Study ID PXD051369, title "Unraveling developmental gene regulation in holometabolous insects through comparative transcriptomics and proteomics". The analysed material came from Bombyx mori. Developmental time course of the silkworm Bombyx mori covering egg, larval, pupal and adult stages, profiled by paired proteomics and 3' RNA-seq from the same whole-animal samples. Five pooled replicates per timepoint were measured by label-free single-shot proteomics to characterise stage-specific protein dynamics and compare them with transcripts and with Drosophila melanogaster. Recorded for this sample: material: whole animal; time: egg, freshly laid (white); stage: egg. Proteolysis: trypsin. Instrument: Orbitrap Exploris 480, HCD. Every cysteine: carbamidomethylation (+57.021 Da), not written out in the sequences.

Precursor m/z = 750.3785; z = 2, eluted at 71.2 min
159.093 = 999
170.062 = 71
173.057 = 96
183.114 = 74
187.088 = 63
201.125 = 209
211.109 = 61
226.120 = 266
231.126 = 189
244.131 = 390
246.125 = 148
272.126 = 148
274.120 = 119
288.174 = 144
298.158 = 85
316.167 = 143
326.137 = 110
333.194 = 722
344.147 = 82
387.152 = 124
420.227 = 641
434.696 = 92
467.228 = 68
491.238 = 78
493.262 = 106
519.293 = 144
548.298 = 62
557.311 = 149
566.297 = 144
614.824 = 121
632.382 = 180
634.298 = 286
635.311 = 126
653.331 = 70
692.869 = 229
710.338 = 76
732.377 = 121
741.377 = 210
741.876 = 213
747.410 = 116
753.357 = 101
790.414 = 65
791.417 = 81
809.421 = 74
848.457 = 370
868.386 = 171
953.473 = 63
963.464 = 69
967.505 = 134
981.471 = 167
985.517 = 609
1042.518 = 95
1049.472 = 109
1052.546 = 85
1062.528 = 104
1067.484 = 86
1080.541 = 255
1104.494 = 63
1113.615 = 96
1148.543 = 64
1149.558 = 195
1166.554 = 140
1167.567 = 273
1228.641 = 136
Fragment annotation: y2 333.194, y3 420.227, y4 519.293, y5 632.382, y6 747.410, y7 848.457, y8 985.517, y8++ 493.262, y9 1113.615, y9++ 557.311, y10 1228.641, y10++ 614.824, y12++ 692.869, b2 173.057, b3 272.126, b4 387.152, b7 753.357, b8 868.386, b8++ 434.696, b9 981.471, b9++ 491.238, b10 1080.541, b11 1167.567, y2-NH3 316.167, y8-H2O 967.505, b6-H2O 634.298, b9-H2O 963.464, b10-H2O 1062.528, b11-H2O 1149.558, a3 244.131, a9 953.473, a10 1052.546, precursor-H2O++ 741.377, precursor-NH3++ 741.876, internal SW-CO 246.125, internal SW 274.120, internal HTDL 467.228, W immonium 159.093
Interpretation: DGVDKHTDLVSWK
Assignment confidence: 0.99
Also possible: none in contention
Mods: none; Formula: C66H102N18O22; Calculated mass: 1498.7416 Da; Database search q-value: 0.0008; Protein: Low molecular mass lipoprotein PBMHP-12 (P09335); Residues: 141-153; Taxon: Bombyx mori; Measured neutral mass: 1498.742 Da; Specificity: one end was not made by the enzyme; Residues the ladder does not order: W12-K13